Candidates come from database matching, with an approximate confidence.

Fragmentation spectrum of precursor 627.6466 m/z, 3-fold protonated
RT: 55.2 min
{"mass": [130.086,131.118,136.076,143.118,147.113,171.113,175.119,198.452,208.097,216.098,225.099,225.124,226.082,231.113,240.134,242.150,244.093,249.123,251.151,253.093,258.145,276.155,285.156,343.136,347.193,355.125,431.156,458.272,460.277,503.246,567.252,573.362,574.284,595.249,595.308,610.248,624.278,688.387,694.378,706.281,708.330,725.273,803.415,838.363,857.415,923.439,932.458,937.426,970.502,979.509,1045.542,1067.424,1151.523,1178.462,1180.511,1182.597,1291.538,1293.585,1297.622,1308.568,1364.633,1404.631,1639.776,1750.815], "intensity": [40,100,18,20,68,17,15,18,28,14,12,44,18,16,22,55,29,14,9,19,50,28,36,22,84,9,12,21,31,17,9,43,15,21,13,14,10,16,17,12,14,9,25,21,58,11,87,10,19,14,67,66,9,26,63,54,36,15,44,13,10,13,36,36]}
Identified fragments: y8 (932.458); y3 (347.193); y1 (147.113); y9 (1045.542); b2 (242.150); y10 (1182.597); y2-18 (258.145); b2-17 (225.124); y11 (1297.622); y5 (573.362); y1-17 (130.086); b11-17 (1291.538); y14 (1639.776); y15-17 (1750.815); y4 (460.277); int NE (244.093); y2 (276.155); y7 (803.415); int DH (253.093); int NE-18 (226.082); y6 (688.387); int NE-28 (216.098); b12-17 (1404.631); b11 (1308.568); int DH-28 (225.099); int HL (251.151)
Peptide candidates: {"LQNEVDHLEDDLLAEK": "99%"}
Precursor mass error: +0.9 ppm | Intensity explained: 54% | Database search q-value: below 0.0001 | Protein match: Tropomyosin-1 (P42637) | Residues: 249-264 | Species: Schistosoma mansoni | Neutral mass: 1879.918 Da | Residues the ladder does not order: L1-Q2, N3-V5

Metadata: The sample material stems from Schistosoma mansoni. Recorded for this sample: material: esophageal fragment; time: adult, 45 days after mouse infection. Enzyme used for proteolysis: trypsin.